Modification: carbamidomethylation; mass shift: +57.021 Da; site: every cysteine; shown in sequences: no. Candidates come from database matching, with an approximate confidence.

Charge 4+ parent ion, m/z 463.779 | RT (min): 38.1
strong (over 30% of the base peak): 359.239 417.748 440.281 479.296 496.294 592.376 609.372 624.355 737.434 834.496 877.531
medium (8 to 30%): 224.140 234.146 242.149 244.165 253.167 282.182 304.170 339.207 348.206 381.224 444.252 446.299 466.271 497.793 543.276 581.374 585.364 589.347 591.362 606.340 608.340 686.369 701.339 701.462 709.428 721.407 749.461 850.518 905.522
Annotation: y6 (737.434); y7 (834.496); y5 (624.355); y4 (496.294); y7²⁺ (417.748); y3 (359.239); y8 (905.522); b5-NH3 (591.362); y5-NH3²⁺ (304.170); internal PIQHL (589.347); b7 (850.518); b2 (242.149); internal API (282.182); b2-H2O (224.140)
Rank 1: IQLRPLEPAPIQHLAR (confidence 99%)
Theoretical neutral mass: 1851.0843 Da; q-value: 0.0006; Measured neutral mass: 1851.087 Da

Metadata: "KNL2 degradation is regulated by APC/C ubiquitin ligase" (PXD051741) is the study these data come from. Derived from Arabidopsis thaliana. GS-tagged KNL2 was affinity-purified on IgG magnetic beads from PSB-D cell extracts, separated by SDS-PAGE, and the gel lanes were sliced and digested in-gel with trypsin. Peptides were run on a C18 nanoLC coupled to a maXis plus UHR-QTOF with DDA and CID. Sample details: extract: IgG bead affinity purification, in-gel tryptic digest. The digestion used trypsin. Run on maXis.